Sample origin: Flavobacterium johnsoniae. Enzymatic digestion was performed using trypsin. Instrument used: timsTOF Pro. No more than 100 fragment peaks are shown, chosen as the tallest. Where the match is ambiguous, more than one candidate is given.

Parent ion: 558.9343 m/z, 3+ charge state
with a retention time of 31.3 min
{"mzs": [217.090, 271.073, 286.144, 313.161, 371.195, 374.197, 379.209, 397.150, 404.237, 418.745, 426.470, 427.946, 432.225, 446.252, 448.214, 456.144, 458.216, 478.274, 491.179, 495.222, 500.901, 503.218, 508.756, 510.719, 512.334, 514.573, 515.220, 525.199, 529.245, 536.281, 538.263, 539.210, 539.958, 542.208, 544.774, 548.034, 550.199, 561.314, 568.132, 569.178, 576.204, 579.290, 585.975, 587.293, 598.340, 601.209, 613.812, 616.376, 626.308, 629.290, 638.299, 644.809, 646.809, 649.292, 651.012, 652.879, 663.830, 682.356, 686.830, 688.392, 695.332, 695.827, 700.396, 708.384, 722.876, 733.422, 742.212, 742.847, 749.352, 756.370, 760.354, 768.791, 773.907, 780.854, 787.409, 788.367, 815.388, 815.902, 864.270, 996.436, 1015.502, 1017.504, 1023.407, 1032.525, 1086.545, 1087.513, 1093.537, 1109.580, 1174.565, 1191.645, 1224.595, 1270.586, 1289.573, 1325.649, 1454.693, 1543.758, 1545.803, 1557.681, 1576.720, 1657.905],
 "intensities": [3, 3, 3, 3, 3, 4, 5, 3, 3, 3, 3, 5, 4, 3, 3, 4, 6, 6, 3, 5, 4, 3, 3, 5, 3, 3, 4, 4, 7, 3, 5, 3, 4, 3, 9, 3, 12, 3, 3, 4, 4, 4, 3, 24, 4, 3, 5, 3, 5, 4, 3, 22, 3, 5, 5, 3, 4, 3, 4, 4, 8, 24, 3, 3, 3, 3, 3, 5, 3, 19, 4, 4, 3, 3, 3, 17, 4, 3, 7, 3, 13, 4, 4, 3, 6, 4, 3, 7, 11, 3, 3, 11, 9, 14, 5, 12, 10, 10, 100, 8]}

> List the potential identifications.
VGETDSADKFM[+15.9949]VFGR (confidence 99%)

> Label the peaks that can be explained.
286.144 is b3; 313.161 is y5++; 379.209 is y3; 478.274 is y4; 561.314 is y5-CH4SO; 587.293 is y10++; 644.809 is y11++; 686.830 is y12-NH3++; 695.332 is y12++; 708.384 is y6-CH4SO; 788.367 is y14++; 1015.502 is y8; 1086.545 is y9; 1109.580 is y10-CH4SO; 1270.586 is y11-H2O; 1325.649 is y12-CH4SO; 1454.693 is y13-CH4SO; 1557.681 is y14-H2O